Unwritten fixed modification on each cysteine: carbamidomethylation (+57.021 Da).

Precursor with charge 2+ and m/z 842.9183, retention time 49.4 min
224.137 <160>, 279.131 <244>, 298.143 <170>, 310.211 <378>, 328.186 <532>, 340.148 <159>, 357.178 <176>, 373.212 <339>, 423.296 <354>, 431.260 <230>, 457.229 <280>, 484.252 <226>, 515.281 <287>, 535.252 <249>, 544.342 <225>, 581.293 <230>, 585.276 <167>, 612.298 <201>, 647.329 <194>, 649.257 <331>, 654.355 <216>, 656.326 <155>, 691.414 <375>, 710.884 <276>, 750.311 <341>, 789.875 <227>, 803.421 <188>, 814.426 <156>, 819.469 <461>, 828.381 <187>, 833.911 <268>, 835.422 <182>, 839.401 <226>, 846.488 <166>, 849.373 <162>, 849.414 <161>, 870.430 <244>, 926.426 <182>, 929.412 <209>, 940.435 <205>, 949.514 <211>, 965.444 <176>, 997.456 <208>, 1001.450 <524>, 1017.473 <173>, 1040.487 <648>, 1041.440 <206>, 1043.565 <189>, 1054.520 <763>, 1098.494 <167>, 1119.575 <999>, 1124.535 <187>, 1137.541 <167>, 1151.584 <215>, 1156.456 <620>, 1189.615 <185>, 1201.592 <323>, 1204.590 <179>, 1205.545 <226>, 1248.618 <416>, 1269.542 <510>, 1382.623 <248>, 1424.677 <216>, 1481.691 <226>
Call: LGQGQFGTTFLCVEK
Reliability: 0.60
Peak labels:
484.252  b5
535.252  y4
656.326  y11-H2O²⁺
833.911  precursor-H2O²⁺
1054.520  y9
1201.592  y10

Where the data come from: Biological source: Arabidopsis thaliana. Sample conditions: extract: IgG bead affinity purification, in-gel tryptic digest. Digestion protease: trypsin. Acquisition was done on maXis.